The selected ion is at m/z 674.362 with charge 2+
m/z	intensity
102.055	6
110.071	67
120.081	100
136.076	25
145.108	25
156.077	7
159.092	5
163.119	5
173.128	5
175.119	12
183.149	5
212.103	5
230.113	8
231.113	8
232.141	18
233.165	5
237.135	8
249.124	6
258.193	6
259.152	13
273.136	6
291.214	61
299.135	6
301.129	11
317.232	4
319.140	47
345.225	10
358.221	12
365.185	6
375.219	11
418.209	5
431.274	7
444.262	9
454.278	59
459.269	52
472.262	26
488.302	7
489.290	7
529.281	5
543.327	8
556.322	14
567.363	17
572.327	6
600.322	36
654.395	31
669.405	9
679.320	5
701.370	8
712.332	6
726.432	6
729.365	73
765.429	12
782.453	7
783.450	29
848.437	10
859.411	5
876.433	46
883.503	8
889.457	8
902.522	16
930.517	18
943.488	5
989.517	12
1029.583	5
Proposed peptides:
* (itraq4)-SINPLGGFVHY, almost certain, 99%
Bonds covered: 9 of 10
Measured neutral mass: 1346.709 Da
Residues the ladder does not order: H10-Y11
Fragment annotation: 110.071 immonium H | 120.081 immonium F | 136.076 immonium Y | 145.108 tag ion | 212.103 internal NP | 232.141 b1 | 237.135 internal VH | 301.129 y2-H2O | 317.232 a2 | 319.140 y2 | 345.225 b2 | 418.209 y3 | 431.274 a3 | 459.269 b3 | 556.322 b4 | 669.405 b5 | 679.320 y6 | 726.432 b6 | 783.450 b7 | 889.457 y8 | 902.522 a8 | 930.517 b8 | 1029.583 b9

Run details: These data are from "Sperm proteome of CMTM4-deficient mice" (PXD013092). The biological source of the sample is Mus musculus. The sample: material: sperm; itraq mix: Cmtm4 knockout and wild type. Protease used: trypsin. Acquired on Q Exactive.